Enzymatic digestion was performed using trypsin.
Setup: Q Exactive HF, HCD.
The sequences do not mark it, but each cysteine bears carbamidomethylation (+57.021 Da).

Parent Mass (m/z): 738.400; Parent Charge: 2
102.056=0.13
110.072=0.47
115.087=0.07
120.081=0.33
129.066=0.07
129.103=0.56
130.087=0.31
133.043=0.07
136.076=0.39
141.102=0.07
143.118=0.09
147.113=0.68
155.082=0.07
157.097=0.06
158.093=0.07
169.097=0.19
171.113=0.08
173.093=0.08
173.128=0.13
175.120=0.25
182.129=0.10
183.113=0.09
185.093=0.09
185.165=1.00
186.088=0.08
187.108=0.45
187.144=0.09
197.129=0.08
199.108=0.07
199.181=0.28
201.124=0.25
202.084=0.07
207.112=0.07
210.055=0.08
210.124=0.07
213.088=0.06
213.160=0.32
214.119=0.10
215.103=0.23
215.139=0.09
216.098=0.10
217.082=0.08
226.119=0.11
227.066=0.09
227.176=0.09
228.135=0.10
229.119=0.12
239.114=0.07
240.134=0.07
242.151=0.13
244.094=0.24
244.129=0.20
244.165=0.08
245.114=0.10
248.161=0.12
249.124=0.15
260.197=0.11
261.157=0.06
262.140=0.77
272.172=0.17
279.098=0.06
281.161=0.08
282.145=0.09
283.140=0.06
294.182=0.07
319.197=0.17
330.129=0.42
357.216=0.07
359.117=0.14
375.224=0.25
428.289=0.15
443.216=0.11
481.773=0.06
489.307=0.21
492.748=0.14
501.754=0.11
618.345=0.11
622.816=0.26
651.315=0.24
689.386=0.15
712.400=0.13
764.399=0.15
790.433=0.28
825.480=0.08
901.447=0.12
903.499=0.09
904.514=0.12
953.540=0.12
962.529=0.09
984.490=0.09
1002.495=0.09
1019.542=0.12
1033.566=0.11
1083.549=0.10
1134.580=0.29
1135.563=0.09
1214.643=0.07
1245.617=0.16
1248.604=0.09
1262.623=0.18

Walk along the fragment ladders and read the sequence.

The neutral mass of the precursor (m/z 738.400, 2+) is 1474.785 Da.

y series, C-terminal end first, starting from the mass of water plus a proton (19.018):
y1 147.113: +128.095 = K
y2 262.140: +115.027 = perhaps D
y3 375.224: +113.084 = L/I
y? 712.400: +337.176 = an open gap
y? 825.480: +113.080 = L/I
y? 962.529: +137.049 = H
y? 1033.566: +71.037 = A
Beyond the last y ion, up to the whole peptide (MH+): 442.23 = an open gap

The b series goes from the N-terminus, and its starting value is a proton (1.007):
b2 215.103: +214.096 = a gap (could be D + V, in either order)
b3 330.129: +115.026 = D
b4 443.216: +113.087 = L/I
b6 651.315: +208.099 = a gap (could be A + H, in either order)
b7 764.399: +113.084 = L/I
b8 901.447: +137.048 = H
b9 1002.495: +101.048 = T
b11 1214.643: +212.148 = a gap (could be L/I + V, in either order)
Subtract the last b ion from the whole peptide (MH+, less water): 243.14 = a gap (could be D + K, or R + S, in either order)

From b 1002.495, y 375.224 and the neutral mass: 99.08 = V

Together the steps give [214.096]DLAHLHTVL[115.027]K, with each open stretch written as its mass. Read L as L or I.

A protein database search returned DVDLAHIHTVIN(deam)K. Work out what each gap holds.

214.096: DV, 214.095 by calculation
115.027: N(deam), 115.027 by calculation
The whole peptide comes to 1474.778 Da, against 1474.785 measured.

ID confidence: firm, 99%
Fragment annotation:
m/z 110.072: imm(H)
m/z 129.103: y1-H2O
m/z 130.087: y1-NH3
m/z 147.113: y1
m/z 187.108: a2
m/z 215.103: b2
m/z 244.129: y2-H2O
m/z 245.114: y2-NH3
m/z 262.140: y2
m/z 330.129: b3
m/z 357.216: y3-H2O
m/z 375.224: y3
m/z 443.216: b4
m/z 481.773: y8(2+)
m/z 492.748: b9-H2O(2+)
m/z 501.754: b9(2+)
m/z 651.315: b6
m/z 712.400: y6
m/z 764.399: b7
m/z 825.480: y7
m/z 901.447: b8
m/z 962.529: y8
m/z 984.490: b9-H2O
m/z 1002.495: b9
m/z 1033.566: y9
m/z 1083.549: b10-H2O
m/z 1214.643: b11